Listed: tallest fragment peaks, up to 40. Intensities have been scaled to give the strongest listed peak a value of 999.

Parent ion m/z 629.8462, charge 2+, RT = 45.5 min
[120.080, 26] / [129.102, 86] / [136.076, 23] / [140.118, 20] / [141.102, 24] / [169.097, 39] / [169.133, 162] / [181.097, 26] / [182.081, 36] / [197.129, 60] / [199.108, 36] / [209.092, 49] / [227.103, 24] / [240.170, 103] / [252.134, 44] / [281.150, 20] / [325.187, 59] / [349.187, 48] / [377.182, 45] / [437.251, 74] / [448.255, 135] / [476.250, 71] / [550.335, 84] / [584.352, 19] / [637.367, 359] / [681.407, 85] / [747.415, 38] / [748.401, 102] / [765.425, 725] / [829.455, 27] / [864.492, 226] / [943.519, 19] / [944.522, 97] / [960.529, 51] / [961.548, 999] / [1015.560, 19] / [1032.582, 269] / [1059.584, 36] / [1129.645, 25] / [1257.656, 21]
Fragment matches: {"y1 +Y": 182.081, "y2 +V": 281.150, "y3 +R": 437.251, "y4 +L": 550.335, "y5 +S": 637.367, "y6 +Q": 765.425, "y7 +V": 864.492, "y8 +P": 961.548, "y9 +A": 1032.582, "y10 +P": 1129.645, "b2 +EP": 227.103, "y6-H2O": 747.415, "y6-NH3": 748.401, "y8-NH3": 944.522, "y9-NH3": 1015.560, "b2-H2O": 209.092, "b4-H2O": 377.182, "b5-H2O": 476.250, "b9-H2O": 960.529, "a2": 199.108, "internal PA-CO": 141.102, "internal PA": 169.097, "internal PV-CO": 169.133, "internal PV": 197.129, "internal PVQ": 325.187, "internal PVQSLR": 681.407, "imm. Y": 136.076}
Peptide: EPAPVQSLRVY
Posterior probability: 99%
Theoretical neutral mass: 1257.6717 Da
Cleavages seen: 10 of 10
From protein: Glycoprotein endo-alpha-1,2-mannosidase-like protein (MANEAL, Q5VSG8)
Residues: 92-102
Organism: Homo sapiens
Residues the ladder does not order: none

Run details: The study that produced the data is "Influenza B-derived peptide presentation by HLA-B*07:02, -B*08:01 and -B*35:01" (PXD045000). Organism(s): Homo sapiens. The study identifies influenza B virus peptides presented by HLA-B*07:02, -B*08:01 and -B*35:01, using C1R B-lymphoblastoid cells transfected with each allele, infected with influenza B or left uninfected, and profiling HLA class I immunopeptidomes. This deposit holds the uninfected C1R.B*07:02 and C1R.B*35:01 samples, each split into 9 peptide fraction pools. Recorded for this sample: strain: C1R.B*35:01; material: B-lymphoblastoid cells; genotype: transfected with HLA-B*35:01; treatment: uninfected; extract: HLA class I peptides immunopurified with W6/32 antibody; fraction: pool 8. No digest: the peptides were measured without adding a protease. Mass spectrometer used: Q Exactive.